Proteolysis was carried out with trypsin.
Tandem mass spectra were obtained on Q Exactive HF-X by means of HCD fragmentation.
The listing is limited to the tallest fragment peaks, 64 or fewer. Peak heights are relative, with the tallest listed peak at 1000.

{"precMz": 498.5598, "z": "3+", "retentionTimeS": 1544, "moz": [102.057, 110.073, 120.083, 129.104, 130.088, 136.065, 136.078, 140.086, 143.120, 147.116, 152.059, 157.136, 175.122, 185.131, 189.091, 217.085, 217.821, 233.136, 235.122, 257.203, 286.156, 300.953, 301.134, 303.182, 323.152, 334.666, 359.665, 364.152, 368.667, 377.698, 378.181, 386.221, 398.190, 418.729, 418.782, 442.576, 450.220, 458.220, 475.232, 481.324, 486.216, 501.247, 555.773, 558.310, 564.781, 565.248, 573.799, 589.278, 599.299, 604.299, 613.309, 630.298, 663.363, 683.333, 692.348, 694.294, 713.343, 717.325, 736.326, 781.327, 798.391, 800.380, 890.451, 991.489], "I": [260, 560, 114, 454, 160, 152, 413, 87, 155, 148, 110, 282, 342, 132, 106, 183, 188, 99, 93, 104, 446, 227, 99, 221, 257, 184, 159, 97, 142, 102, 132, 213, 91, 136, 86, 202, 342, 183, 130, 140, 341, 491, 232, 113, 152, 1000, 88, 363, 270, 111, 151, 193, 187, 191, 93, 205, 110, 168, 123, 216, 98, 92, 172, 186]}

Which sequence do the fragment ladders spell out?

Taking the precursor at m/z 498.5598 with its charge of 3+, we get a neutral mass of 1492.658 Da.

y ladder (C-terminus first), start = water + proton (19.018):
y1 175.122: +156.104 = R
y2 303.182: +128.060 = Q
y3 450.220: +147.038 = M(+15.99)
y4 565.248: +115.028 = D
y5 694.294: +129.046 = E
y6 781.327: +87.033 = S
The gap from the last y ion to the whole peptide (MH+) is 712.34, which corresponds to an unread stretch

b series, read from the N-terminus, beginning at a proton (1.007):
b? 323.152: +322.145 = an unread stretch
b? 486.216: +163.064 = Y
b? 599.299: +113.083 = L/I
b? 713.343: +114.044 = N
b? 800.380: +87.037 = S

So far the sequence reads [gap 322.145]YLNSEDM[Oxidation]QR, with masses in place of the unread parts. Leu and Ile weigh the same, so both are written L.

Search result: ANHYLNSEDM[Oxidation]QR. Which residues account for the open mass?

The gap of 322.145 is ANH, calculated 322.139.
Calculated mass 1492.636 Da; observed 1492.658 Da.

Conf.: firm
Labelled peaks:
m/z 175.122: y1 +R
m/z 303.182: y2 +Q
m/z 450.220: y3 +M[Oxidation]
m/z 565.248: y4 +D
m/z 694.294: y5 +E
m/z 781.327: y6 +S
m/z 323.152: b3 +ANH
m/z 486.216: b4 +Y
m/z 599.299: b5 +L
m/z 713.343: b6 +N
m/z 800.380: b7 +S
m/z 286.156: y2-NH3
m/z 386.221: y3-CH4SO
m/z 501.247: y4-CH4SO
m/z 630.298: y5-CH4SO
m/z 717.325: y6-CH4SO
m/z 458.220: a4
m/z 102.057: imm. E
m/z 110.073: imm. H
m/z 136.078: imm. Y